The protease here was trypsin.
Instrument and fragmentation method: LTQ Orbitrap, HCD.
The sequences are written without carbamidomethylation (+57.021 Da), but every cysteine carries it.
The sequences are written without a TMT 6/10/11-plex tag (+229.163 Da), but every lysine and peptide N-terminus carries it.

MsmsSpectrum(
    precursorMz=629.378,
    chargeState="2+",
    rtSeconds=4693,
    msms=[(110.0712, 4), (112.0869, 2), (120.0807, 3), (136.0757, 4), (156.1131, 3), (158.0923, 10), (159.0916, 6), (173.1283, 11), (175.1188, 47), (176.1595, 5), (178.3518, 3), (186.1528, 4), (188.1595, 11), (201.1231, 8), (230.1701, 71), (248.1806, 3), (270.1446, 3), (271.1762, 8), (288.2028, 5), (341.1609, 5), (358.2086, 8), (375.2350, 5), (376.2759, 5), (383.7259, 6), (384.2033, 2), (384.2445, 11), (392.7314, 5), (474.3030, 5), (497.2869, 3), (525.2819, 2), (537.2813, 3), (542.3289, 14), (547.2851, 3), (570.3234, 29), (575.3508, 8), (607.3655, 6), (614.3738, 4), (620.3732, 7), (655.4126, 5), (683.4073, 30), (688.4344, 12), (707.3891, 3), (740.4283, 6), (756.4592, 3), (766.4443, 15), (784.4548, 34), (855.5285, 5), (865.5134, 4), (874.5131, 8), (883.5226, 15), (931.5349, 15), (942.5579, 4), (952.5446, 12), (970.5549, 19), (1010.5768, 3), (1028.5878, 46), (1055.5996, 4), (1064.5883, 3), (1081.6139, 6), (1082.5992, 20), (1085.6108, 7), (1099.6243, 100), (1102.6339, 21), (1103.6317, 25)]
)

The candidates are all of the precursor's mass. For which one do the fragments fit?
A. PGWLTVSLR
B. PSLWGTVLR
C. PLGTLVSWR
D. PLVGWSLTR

A, namely PGWLTVSLR.

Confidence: 99%
Assignments:
  112.0869 Imm-R-NH3
  158.0923 y1-NH3
  159.0916 Imm-W
  173.1283 int(TV-CO)
  175.1188 y1
  201.1231 int(TV)
  230.1701 tag ion
  271.1762 y2-NH3
  288.2028 y2
  358.2086 y3-NH3
  375.2350 y3
  384.2445 b2
  474.3030 y4
  542.3289 a3
  570.3234 b3
  575.3508 y5
  620.3732 p-H2O++
  655.4126 a4
  683.4073 b4
  688.4344 y6
  756.4592 a5
  766.4443 b5-H2O
  784.4548 b5
  855.5285 a6
  865.5134 b6-H2O
  874.5131 y7
  883.5226 b6
  931.5349 y8
  942.5579 a7
  952.5446 b7-H2O
  970.5549 b7